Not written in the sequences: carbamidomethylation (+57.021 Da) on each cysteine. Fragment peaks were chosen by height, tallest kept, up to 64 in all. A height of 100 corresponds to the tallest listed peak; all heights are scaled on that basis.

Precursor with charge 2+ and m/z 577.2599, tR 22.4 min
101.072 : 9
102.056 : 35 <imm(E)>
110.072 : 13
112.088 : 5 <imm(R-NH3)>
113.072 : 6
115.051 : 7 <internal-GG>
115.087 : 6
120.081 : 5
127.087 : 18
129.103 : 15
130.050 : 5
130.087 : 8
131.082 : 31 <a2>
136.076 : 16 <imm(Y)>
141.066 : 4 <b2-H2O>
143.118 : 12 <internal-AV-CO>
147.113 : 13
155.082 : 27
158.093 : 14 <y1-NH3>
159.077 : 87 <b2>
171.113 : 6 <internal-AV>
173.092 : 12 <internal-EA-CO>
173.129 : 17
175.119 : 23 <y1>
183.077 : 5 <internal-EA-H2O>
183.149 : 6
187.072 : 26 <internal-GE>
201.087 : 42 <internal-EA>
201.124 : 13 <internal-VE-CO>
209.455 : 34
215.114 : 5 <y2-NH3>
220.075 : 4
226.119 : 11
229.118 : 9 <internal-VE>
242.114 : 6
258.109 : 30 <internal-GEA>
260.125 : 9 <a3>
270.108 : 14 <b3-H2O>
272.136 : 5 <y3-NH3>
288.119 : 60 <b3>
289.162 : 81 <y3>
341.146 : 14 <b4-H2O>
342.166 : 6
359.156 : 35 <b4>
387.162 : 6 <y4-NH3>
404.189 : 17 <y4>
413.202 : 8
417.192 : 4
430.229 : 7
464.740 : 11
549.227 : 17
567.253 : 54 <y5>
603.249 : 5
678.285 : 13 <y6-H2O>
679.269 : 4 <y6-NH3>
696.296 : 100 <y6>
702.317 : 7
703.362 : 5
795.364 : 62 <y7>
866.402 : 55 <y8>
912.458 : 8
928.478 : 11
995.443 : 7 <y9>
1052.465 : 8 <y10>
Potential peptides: {"TGEAVEYDGGR": "99%"}
Modifications: none
Molecular formula: C47H72N14O20
Monoisotopic mass: 1152.5047 Da
Error: +0.4 ppm
Explained intensity: 76%
Cleavages seen: 9 of 10
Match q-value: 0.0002
Neutral mass: 1152.505 Da
Order not shown by the fragments: none

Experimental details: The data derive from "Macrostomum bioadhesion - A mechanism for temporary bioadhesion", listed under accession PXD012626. Sample species: Macrostomum lignano. Sample conditions: strain: DV1; material: tail tissue; extract: deglycosylated. The protease here was trypsin. Data were collected with HCD fragmentation on Q Exactive.